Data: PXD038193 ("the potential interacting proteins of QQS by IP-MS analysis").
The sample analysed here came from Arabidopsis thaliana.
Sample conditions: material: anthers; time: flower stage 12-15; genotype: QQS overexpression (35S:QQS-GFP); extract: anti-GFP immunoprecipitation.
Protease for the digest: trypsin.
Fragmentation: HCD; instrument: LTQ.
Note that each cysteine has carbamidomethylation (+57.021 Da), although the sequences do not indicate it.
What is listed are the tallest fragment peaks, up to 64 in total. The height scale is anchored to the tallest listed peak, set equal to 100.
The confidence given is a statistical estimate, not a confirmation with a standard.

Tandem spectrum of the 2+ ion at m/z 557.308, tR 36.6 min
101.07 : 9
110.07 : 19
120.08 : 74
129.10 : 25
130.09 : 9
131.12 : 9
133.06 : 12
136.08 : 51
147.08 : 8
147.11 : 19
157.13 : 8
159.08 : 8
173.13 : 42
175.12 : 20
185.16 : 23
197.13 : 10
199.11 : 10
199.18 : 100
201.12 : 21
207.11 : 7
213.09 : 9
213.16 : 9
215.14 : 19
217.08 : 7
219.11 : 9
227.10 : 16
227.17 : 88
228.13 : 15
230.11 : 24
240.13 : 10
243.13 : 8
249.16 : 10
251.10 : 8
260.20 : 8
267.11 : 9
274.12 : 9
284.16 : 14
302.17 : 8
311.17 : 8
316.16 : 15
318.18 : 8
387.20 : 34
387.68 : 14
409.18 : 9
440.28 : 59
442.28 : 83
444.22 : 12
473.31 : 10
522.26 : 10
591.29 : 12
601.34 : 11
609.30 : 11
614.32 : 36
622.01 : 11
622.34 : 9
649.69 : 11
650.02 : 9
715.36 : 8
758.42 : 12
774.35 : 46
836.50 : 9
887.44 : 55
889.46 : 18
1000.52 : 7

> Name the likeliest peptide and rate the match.
ILLCGDPLGR - 99%

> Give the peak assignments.
mz,ion
175.12,y1
199.18,a2
227.17,b2
387.68,y7(2+)
442.28,y4
444.22,y8(2+)
614.32,y6
774.35,y7
887.44,y8
1000.52,y9

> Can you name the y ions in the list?
y1, y4, y6, y7, y8 and y9.

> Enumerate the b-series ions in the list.
b2.